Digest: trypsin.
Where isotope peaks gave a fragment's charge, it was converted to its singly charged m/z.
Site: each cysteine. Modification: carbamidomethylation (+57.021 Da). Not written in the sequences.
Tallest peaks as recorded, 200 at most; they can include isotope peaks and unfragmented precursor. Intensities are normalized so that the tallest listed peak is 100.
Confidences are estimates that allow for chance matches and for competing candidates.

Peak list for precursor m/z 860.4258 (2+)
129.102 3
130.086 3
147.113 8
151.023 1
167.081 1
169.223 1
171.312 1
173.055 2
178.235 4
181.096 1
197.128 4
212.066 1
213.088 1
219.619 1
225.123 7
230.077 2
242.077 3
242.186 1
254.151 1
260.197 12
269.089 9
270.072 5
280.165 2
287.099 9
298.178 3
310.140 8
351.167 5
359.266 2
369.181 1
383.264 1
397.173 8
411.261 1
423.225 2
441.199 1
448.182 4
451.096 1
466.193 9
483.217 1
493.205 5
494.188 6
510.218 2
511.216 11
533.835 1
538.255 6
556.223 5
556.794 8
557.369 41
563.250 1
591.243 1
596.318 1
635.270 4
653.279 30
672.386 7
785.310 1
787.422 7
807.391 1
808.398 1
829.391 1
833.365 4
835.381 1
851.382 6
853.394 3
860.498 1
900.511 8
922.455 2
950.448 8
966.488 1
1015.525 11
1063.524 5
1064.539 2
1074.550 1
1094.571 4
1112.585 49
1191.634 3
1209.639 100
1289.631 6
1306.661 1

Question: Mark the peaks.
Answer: [(129.102, "y1-18"), (130.086, "y1-17"), (147.113, "y1"), (173.055, "int(GD)"), (197.128, "a2"), (213.088, "int(PD)"), (225.123, "b2"), (230.077, "int(DN)"), (242.186, "y2-18"), (254.151, "a3"), (260.197, "y2"), (280.165, "int(PTV-18)"), (287.099, "int(GDN)"), (298.178, "int(PTV)"), (310.140, "int(PPD)"), (359.266, "y3"), (369.181, "a4"), (397.173, "b4"), (411.261, "int(PTVL)"), (423.225, "int(PPDL)"), (441.199, "int(PDLD)"), (493.205, "b5-18"), (494.188, "b5-17"), (511.216, "b5"), (538.255, "int(PPDLD)"), (556.223, "int(PDLDD)"), (556.794, "y10^2"), (557.369, "y5"), (591.243, "b6-17"), (596.318, "y11-18^2"), (653.279, "int(PPDLDD)"), (672.386, "y6"), (787.422, "y7"), (900.511, "y8"), (1015.525, "y9"), (1094.571, "y10-18"), (1112.585, "y10"), (1191.634, "y11-18"), (1209.639, "y11"), (1306.661, "y12-17")]

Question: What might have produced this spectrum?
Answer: [Gln->pyro-Glu]-QLGDNPPDLDDPTVLK
Probability correct: 99%
Alternative assignments: none in contention

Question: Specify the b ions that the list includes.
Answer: b2, b4 and b5.